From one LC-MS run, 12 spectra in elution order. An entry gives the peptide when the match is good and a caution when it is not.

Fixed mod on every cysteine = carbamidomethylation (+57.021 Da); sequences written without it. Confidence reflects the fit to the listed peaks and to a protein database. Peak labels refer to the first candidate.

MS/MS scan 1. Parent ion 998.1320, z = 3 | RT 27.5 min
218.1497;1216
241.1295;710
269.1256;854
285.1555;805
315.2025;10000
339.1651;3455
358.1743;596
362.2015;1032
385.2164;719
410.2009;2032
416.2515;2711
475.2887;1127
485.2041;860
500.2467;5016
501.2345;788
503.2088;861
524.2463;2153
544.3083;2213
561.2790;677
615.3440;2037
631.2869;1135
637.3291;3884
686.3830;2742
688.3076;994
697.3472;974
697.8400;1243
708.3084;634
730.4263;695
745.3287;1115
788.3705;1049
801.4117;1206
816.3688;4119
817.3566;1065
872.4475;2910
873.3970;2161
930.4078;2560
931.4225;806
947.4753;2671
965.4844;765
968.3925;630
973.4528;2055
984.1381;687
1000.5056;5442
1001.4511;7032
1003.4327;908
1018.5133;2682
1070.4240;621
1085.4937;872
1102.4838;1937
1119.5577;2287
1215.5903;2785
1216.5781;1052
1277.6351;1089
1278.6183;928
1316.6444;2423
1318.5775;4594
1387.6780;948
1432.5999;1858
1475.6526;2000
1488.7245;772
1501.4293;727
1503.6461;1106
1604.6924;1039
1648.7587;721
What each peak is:
218.1497  y2
269.1256  b2-NH3
315.2025  y3
385.2164  b3
416.2515  y4
500.2467  b4
544.3083  y6
615.3440  y7
631.2869  b5
686.3830  y8
688.3076  b6
745.3287  b7
788.3705  a8
801.4117  y9
816.3688  b8
872.4475  y10
873.3970  b9
930.4078  b10
973.4528  a11
1000.5056  y12
1001.4511  b11
1102.4838  b12
1215.5903  y14
1316.6444  y15
1318.5775  b14
1387.6780  y16
1432.5999  b16
1475.6526  a17
1488.7245  y17
1503.6461  b17
1604.6924  b18
Likeliest peptide: REVDMGGAGGATTDGGATATSQGAADAAGATPAK picked at isotope +1 (high)
Intensity explained: 66% | Cleavages seen: 25 of 33

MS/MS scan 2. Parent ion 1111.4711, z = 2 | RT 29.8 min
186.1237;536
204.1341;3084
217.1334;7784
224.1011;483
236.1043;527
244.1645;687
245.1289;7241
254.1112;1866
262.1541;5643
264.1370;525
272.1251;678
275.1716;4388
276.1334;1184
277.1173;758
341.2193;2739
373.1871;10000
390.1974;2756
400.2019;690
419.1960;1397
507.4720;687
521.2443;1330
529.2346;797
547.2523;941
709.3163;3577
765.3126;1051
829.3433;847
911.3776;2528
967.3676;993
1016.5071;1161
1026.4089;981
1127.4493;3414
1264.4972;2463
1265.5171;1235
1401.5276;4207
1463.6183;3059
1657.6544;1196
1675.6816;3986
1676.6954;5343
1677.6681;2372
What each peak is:
186.1237  y2-H2O
204.1341  y2
217.1334  internal PF-CO
245.1289  internal PF
254.1112  b3-H2O
272.1251  b3
275.1716  y3
276.1334  internal FQ
373.1871  internal PFQ
390.1974  y4
419.1960  b4
521.2443  y5
529.2346  b5-H2O
547.2523  b5
709.3163  y7
829.3433  y17-H2O²⁺
911.3776  y9
1026.4089  y10
1127.4493  y11
1264.4972  y12
1463.6183  y15
1657.6544  y17-H2O
1675.6816  y17
1676.6954  y17 13C
Likeliest peptide: SSPFQPN[+0.9840]GAAHTDSDSTMDAGK (fairly high)
Intensity explained: 75% | Cleavages seen: 13 of 21

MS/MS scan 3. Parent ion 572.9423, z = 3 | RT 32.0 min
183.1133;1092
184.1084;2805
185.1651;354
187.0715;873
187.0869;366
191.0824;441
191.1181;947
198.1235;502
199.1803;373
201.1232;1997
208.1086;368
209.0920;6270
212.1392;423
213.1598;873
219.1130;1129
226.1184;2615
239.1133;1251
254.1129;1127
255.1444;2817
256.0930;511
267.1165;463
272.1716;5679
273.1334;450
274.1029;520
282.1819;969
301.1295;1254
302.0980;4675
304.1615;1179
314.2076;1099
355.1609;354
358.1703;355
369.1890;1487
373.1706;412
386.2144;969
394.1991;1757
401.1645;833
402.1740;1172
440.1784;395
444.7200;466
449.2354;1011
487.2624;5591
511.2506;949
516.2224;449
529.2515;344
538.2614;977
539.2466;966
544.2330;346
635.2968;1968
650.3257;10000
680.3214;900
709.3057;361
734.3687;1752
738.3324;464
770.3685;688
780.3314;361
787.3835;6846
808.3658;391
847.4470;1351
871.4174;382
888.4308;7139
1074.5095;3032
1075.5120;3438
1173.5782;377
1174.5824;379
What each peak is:
187.0715  internal GE
226.1184  b2-NH3
239.1133  internal TH
255.1444  y2-NH3
272.1716  y2
273.1334  internal HY-CO
301.1295  internal HY
302.0980  internal N[+0.9840]GE
358.1703  b3
369.1890  y3-NH3
386.2144  y3
394.1991  y6²⁺
401.1645  internal N[+0.9840]GEV
402.1740  internal THY
444.7200  y7²⁺
487.2624  y4
516.2224  internal HYTN
544.2330  b5
650.3257  y5
680.3214  y11²⁺
787.3835  y6
888.4308  y7
1074.5095  y8
1075.5120  y8 13C
1173.5782  y9
1174.5824  y9 13C
Likeliest peptide: NKN[+0.9840]GEVWTHYTNPR (fairly high)
Intensity explained: 64% | Cleavages seen: 9 of 13

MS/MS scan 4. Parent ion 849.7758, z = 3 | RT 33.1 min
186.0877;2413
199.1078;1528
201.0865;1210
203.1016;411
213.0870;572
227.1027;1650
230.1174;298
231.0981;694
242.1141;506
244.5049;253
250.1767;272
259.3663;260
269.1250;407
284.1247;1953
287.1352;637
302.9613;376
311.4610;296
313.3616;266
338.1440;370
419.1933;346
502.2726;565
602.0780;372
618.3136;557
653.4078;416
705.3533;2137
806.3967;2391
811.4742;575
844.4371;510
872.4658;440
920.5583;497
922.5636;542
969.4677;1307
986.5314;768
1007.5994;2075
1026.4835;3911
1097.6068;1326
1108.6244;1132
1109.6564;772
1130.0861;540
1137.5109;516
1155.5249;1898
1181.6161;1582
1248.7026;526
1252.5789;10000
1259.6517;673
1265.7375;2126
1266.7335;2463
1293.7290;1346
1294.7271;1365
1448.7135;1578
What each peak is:
186.0877  b2
199.1078  internal PE-CO
227.1027  internal PE
269.1250  b3-H2O
284.1247  internal PEG
287.1352  b3
618.3136  y6
705.3533  y7
806.3967  y8
872.4658  b9
969.4677  y9
1026.4835  y10
1097.6068  b11
1130.0861  y22²⁺
1137.5109  y11-H2O
1155.5249  y11
1252.5789  y12
1265.7375  a13
1266.7335  a13 13C
1293.7290  b13
1294.7271  b13 13C
1448.7135  y14
Likeliest peptide: NATSATIRGPKPVPEGYTSGSIADR picked at isotope +2 (fairly high)
Intensity explained: 71% | Cleavages seen: 11 of 24

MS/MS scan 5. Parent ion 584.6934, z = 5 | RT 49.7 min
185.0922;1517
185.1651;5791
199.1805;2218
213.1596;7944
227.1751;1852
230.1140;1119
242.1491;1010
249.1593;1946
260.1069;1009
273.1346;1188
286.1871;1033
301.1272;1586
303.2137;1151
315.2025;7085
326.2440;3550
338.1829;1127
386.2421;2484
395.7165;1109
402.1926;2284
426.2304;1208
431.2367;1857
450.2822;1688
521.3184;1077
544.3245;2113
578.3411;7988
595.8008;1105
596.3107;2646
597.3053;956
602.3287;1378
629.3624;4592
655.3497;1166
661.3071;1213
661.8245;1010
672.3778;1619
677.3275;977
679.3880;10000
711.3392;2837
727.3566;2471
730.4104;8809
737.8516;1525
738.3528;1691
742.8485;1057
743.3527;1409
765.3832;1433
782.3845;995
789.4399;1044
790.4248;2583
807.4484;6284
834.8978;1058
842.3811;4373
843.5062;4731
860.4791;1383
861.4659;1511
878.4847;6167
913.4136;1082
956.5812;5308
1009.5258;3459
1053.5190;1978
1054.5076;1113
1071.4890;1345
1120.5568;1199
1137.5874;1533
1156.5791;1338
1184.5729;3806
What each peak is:
185.0922  internal PS
230.1140  internal QT
242.1491  internal IQ
260.1069  internal QM
273.1346  internal HY-CO
286.1871  y2-NH3
301.1272  internal HY
303.2137  y2
338.1829  internal SLH
395.7165  y7-NH3²⁺
402.1926  b3
431.2367  y8-NH3²⁺
450.2822  y3
521.3184  y4
578.3411  y5
679.3880  y6
727.3566  b6
742.8485  b13²⁺
743.3527  b13²⁺ 13C
789.4399  y7-H2O
790.4248  y7-NH3
807.4484  y7
834.8978  b15²⁺
842.3811  b7
860.4791  y8-H2O
861.4659  y8-NH3
878.4847  y8
913.4136  b8
1009.5258  y9
1071.4890  b10
1120.5568  y10-NH3
1137.5874  y10
1156.5791  a11
1184.5729  b11
Likeliest peptide: MNRPLDDAASLHYPSIQMAQTGAFKR picked at isotope +1 (high)
Intensity explained: 49% | Cleavages seen: 17 of 25

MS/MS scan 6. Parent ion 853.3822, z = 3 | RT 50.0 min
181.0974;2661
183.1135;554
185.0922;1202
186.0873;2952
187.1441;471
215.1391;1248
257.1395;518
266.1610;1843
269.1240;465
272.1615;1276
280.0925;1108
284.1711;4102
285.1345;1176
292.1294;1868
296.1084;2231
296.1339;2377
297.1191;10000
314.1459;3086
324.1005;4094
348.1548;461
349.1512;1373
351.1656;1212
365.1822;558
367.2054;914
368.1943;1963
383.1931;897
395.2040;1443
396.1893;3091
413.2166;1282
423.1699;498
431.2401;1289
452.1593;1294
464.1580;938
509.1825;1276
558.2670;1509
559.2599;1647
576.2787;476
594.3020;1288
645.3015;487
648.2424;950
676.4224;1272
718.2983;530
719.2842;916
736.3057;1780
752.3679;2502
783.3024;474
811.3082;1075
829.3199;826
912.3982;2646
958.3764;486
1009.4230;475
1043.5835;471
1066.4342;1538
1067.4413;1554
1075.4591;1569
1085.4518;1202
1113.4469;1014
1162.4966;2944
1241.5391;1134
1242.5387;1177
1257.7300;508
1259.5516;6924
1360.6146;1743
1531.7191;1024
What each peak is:
185.0922  internal PS
186.0873  b2
187.1441  internal LT-CO
215.1391  internal LT
257.1395  internal FH-CO
266.1610  y2-H2O
272.1615  internal GLT
284.1711  y2
285.1345  internal FH
292.1294  internal YQ
296.1084  internal YC-CO
296.1339  b3-H2O
297.1191  b3-NH3
314.1459  b3
324.1005  internal YC
348.1548  internal PSY
349.1512  internal YQG
395.2040  b4-H2O
396.1893  b4-NH3
413.2166  b4
423.1699  internal VYC
431.2401  y3
452.1593  internal CYQ
509.1825  internal CYQG
558.2670  b5-H2O
576.2787  b5
594.3020  y4
718.2983  b6-H2O
719.2842  b6-NH3
736.3057  b6
752.3679  y6
912.3982  y7
1009.4230  b8-H2O
1066.4342  b9-H2O
1067.4413  b9-H2O 13C
1075.4591  y8
1162.4966  y9
1241.5391  y10-H2O
1242.5387  y10-NH3
1259.5516  y10
1360.6146  y11
Likeliest peptide: QGQVYCYQGLTPSYCGTYFHK picked at isotope +1 (high)
Intensity explained: 78% | Cleavages seen: 14 of 20

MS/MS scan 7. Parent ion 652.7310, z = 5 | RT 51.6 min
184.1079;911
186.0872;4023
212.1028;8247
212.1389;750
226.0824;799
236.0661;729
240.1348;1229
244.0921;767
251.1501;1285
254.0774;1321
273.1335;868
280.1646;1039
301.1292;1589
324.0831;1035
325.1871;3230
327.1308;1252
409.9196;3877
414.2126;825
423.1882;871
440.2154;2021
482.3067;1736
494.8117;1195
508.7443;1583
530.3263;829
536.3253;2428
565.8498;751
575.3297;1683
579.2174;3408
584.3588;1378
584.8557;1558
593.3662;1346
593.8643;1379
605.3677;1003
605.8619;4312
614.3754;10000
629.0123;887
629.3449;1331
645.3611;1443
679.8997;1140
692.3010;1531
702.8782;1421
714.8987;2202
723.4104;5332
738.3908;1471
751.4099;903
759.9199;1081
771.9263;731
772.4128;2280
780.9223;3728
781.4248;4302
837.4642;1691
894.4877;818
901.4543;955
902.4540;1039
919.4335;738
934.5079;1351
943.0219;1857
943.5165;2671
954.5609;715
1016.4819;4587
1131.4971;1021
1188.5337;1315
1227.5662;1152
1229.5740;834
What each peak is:
184.1079  internal PN-CO
186.0872  b2
212.1028  internal PN
226.0824  b3-NH3
240.1348  internal PAA
244.0921  internal AGD
251.1501  internal LH
273.1335  internal HY-CO
301.1292  internal HY
325.1871  internal PNI
327.1308  internal DPN
409.9196  y11³⁺
414.2126  internal LHY
440.2154  internal DPNI
482.3067  y4
494.8117  y8²⁺
530.3263  y9²⁺
565.8498  y10²⁺
575.3297  internal PNILH
579.2174  internal HYYD
605.8619  y11-NH3²⁺
614.3754  y11²⁺
629.0123  y17³⁺
629.3449  y17³⁺ 13C
679.8997  y12²⁺
714.8987  y13-NH3²⁺
723.4104  y13²⁺
738.3908  internal PNILHY
771.9263  y14-H2O²⁺
772.4128  y14-NH3²⁺
780.9223  y14²⁺
781.4248  y14²⁺ 13C
837.4642  y15²⁺
894.4877  y16²⁺
934.5079  y17-NH3²⁺
943.0219  y17²⁺
943.5165  y17²⁺ 13C
Likeliest peptide: NAGDPNILHYYDPNIDSMPAAPPRRPIPR picked at isotope +2 (low) or N[+0.9840]AGDPNILHYYDPNIDSMPAAPPRRPIPR picked at isotope +1 (very low) or NAGDPN[+0.9840]ILHYYDPNIDSMPAAPPRRPIPR picked at isotope +1 (very low)
The extra dalton could be deamidation or an isotope peak.

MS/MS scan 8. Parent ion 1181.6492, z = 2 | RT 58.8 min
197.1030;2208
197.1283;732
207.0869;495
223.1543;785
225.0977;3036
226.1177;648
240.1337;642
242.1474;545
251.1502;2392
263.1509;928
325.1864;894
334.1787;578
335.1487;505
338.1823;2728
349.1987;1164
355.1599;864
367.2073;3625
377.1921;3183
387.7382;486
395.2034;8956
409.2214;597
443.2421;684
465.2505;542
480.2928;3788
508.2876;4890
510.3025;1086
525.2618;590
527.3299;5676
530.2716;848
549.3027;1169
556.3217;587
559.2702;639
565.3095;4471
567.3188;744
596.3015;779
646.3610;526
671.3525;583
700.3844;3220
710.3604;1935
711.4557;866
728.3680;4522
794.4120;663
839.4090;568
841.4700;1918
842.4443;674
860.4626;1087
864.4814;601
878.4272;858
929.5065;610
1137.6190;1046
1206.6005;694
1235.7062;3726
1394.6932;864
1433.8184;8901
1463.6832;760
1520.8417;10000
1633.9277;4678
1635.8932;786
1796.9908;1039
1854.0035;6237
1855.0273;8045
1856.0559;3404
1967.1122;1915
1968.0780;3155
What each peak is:
197.1030  internal SH-CO
197.1283  internal PV
207.0869  internal SH-H2O
223.1543  internal HL-CO
225.0977  internal SH
240.1337  b3-H2O
251.1502  internal HL
325.1864  internal PVQ
334.1787  internal LGY
338.1823  internal SHL
367.2073  a4
377.1921  b4-H2O
395.2034  b4
480.2928  a5
508.2876  b5
510.3025  y5-NH3
527.3299  y5
565.3095  b6
596.3015  internal PVQAEA
710.3604  b7-H2O
711.4557  y7
728.3680  b7
1235.7062  y12
1433.8184  y14
1520.8417  y15
1633.9277  y16
1796.9908  y17
1854.0035  y18
1967.1122  y19
Likeliest peptide: AVSHLGYISPTPVQAEAIPAALR picked at isotope +1 (fairly high)
Intensity explained: 69% | Cleavages seen: 9 of 22

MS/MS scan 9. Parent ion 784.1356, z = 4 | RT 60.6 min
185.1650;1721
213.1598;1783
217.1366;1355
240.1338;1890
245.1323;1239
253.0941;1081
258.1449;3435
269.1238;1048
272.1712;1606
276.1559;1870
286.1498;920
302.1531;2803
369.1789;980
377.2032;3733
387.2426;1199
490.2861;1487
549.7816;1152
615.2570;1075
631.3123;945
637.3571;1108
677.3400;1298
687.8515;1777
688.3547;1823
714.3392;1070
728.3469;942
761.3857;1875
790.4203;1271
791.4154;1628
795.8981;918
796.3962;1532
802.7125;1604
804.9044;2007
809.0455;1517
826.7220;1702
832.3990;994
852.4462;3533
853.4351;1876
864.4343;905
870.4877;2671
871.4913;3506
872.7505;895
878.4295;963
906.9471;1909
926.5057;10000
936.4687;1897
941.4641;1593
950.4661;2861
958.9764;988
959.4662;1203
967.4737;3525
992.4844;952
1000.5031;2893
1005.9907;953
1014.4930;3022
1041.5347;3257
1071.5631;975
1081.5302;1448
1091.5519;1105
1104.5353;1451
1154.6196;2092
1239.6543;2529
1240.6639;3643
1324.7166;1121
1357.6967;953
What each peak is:
253.0941  internal HN[+0.9840]
258.1449  y2-H2O
269.1238  b2-NH3
276.1559  y2
286.1498  b2
377.2032  y3
490.2861  y4
549.7816  b9²⁺
631.3123  b10²⁺
637.3571  y5
687.8515  b11²⁺
688.3547  b11²⁺ 13C
714.3392  b6
761.3857  b12²⁺
795.8981  b13-H2O²⁺
796.3962  b13-NH3²⁺
804.9044  b13²⁺
832.3990  b22³⁺
852.4462  y8
878.4295  b14²⁺
906.9471  b15²⁺
941.4641  b16-H2O²⁺
950.4661  b16²⁺
967.4737  y9
1005.9907  b17-NH3²⁺
1014.4930  b17²⁺
1081.5302  b9-NH3
1104.5353  y10
Likeliest peptide: ERTTPERVEYLFSFGSQHN[+0.9840]GSAFLTEK picked at isotope +2 (fairly high)
Intensity explained: 42% | Cleavages seen: 17 of 26

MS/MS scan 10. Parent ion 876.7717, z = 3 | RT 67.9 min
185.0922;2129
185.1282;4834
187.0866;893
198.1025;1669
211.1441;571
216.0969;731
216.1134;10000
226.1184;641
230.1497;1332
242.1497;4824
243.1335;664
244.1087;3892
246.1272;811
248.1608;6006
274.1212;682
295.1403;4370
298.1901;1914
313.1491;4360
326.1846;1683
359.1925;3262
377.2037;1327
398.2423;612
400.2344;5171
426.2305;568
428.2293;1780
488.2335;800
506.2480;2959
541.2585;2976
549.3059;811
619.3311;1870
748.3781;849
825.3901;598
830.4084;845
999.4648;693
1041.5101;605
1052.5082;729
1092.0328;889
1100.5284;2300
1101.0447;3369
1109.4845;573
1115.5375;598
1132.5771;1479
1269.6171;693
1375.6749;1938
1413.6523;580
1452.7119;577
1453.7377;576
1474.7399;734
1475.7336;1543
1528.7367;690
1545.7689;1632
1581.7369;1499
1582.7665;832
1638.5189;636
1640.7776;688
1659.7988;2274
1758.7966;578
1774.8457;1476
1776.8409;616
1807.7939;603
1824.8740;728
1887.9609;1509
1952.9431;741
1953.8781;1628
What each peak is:
185.0922  internal PS
185.1282  b2
216.0969  internal SQ
216.1134  internal GW-CO
230.1497  y2-H2O
242.1497  b3
243.1335  internal EL
244.1087  internal GW
248.1608  y2
295.1403  internal PSQ-H2O
313.1491  internal PSQ
359.1925  y3-H2O
377.2037  y3
400.2344  a4
428.2293  b4
488.2335  y4-H2O
506.2480  y4
541.2585  internal PSQLD
619.3311  y5
748.3781  y6
830.4084  y14²⁺
1052.5082  b19-H2O²⁺
1092.0328  y19-NH3²⁺
1100.5284  y19²⁺
1115.5375  y9-NH3
1132.5771  y9
1269.6171  y22-H2O²⁺
1375.6749  y11
1474.7399  y12
1475.7336  y12 13C
1528.7367  y13-NH3
1545.7689  y13
1659.7988  y14
1774.8457  y15
1887.9609  y16
Likeliest peptide: AIGWPSQLDNAVNERVEELEETK picked at isotope +1 (fairly high) or AIGWPSQ[+0.9840]LDNAVNERVEELEETK (very low)
The extra dalton could be deamidation or an isotope peak.
Intensity explained: 76% | Cleavages seen: 15 of 22

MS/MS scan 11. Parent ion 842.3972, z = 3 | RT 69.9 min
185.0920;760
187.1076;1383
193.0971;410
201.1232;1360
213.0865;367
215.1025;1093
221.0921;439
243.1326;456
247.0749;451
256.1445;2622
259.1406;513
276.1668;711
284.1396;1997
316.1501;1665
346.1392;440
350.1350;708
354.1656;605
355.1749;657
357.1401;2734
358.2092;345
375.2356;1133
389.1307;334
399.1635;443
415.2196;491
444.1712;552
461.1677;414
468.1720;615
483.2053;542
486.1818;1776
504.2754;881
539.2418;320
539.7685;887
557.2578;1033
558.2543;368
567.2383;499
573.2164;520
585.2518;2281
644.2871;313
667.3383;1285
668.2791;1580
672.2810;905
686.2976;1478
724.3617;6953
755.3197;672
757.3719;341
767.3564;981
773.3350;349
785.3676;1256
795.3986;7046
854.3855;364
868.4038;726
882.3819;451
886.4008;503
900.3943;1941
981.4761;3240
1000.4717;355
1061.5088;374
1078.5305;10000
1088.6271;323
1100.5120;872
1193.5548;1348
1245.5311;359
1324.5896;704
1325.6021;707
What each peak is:
185.0920  internal SP
187.1076  internal VD-CO
193.0971  internal GY-CO
201.1232  b2
213.0865  internal DP
215.1025  internal VD
221.0921  internal GY
247.0749  internal MD
256.1445  internal PW-CO
259.1406  y2-NH3
276.1668  y2
284.1396  internal PW
316.1501  internal TVD
350.1350  internal GYE
355.1749  internal PWA
357.1401  internal PSGD
358.2092  y3-NH3
375.2356  y3
389.1307  internal SGDE
399.1635  internal DPW
415.2196  internal VTVD
461.1677  internal DVMD
486.1818  internal PSGDE
504.2754  y4
539.2418  b6-H2O
539.7685  y9²⁺
557.2578  b6
585.2518  internal PSGDEV
667.3383  y5
686.2976  b7
724.3617  y6
757.3719  a8
767.3564  b8-H2O
785.3676  b8
795.3986  y7
868.4038  b9-H2O
981.4761  y8
1061.5088  y9-NH3
1078.5305  y9
1100.5120  b11
1193.5548  y10
1324.5896  y11
1325.6021  y11 13C
Likeliest peptide: ISPSGDEVTVDVMDPWAGYEVTR picked at isotope +2 (high)
Intensity explained: 84% | Cleavages seen: 15 of 22

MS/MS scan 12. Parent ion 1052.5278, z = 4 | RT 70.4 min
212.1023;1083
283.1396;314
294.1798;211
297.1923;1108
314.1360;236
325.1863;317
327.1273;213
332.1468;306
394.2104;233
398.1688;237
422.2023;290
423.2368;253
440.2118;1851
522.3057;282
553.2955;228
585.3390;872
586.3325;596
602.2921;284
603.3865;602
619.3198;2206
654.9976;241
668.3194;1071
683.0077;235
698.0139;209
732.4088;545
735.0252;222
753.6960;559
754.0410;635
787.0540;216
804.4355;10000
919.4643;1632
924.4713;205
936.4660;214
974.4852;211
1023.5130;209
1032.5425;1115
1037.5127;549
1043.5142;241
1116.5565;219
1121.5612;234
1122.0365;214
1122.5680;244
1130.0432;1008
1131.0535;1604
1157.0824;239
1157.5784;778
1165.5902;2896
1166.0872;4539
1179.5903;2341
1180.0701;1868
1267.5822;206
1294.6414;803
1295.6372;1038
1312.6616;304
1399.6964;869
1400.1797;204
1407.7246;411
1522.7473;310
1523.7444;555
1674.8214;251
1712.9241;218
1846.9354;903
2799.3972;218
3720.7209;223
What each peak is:
212.1023  internal PN
283.1396  internal PNA
325.1863  internal PGGI
327.1273  internal DPN
394.2104  y7-NH3²⁺
398.1688  internal DPNA
423.2368  y3
440.2118  internal IDPN
522.3057  y4
553.2955  internal PGGIDL
602.2921  b5-NH3
619.3198  b5
732.4088  b6
753.6960  b21³⁺
804.4355  y7
919.4643  y8
936.4660  b17-NH3²⁺
1032.5425  y9
1037.5127  b19²⁺
1121.5612  y21-NH3²⁺
1130.0432  b21²⁺
1179.5903  b22²⁺
1267.5822  b11
1294.6414  y11
1295.6372  y11 13C
1407.7246  y12
1522.7473  y13
1523.7444  y13 13C
1674.8214  y15-H2O
1846.9354  y17
Likeliest peptide: RAIYDIYGEEGIRHGGTGQQGVPGGIDLDFIDPNAVFTR picked at isotope +3 (fairly high)
Intensity explained: 57% | Cleavages seen: 14 of 38

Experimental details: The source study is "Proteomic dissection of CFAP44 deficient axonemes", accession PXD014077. Sampled organism(s): Leishmania mexicana MHOM/GT/2001/U1103. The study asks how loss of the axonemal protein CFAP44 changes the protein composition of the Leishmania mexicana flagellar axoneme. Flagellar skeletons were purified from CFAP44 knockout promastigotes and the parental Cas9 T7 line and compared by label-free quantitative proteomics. Promastigotes extracted with 1% octylglucoside, then 1M NaCl; flagellar skeletons purified by sucrose gradient centrifugation; FASP tryptic digestion; LC-MS/MS on Q Exactive; label-free quantitation (SINQ). Sample details: strain: MHOM/GT/2001/U1103 Cas9 T7; material: flagellar skeletons (axonemes) of promastigotes; genotype: parental (Cas9 T7); extract: detergent- and salt-insoluble flagellar skeleton fraction. Protease for the digest: trypsin. The instrument was Q Exactive, and the fragmentation method was HCD.